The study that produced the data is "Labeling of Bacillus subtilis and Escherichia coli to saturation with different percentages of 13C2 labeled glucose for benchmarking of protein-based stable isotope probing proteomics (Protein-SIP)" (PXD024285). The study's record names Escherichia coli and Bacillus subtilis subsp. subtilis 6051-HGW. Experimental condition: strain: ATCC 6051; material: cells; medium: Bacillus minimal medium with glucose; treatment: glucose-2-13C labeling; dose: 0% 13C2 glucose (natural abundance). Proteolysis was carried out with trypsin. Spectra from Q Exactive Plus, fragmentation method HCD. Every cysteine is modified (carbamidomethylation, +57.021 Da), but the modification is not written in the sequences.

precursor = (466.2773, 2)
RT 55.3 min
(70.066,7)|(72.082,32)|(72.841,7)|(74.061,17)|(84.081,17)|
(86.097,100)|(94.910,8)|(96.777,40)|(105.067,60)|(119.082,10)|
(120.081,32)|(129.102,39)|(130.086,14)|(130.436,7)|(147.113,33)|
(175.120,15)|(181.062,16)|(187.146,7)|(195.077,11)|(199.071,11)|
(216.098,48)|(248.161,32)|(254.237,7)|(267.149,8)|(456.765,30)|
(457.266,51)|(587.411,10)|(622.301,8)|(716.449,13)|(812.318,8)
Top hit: SQELLITK (near certain)
Elemental formula: C41H74N10O14
Monoisotopic mass: 930.5386 Da
Precursor mass error: +1.6 ppm
Explained intensity: 55%
Backbone bonds with an ion: 4 of 7
Protein: Uncharacterized protein YqaP (yqaP, P45913)
Species: Bacillus subtilis
Measured neutral mass: 930.540 Da
Peak assignments:
ion	m/z
imm(L/I)	86.10
parent-18^2	457.27
b2	216.10
y1-18	129.10
y1	147.11
y2	248.16
imm(T)	74.06
imm(K-17)	84.08
y1-17	130.09
y6	716.45
b2-17	199.07
y5	587.41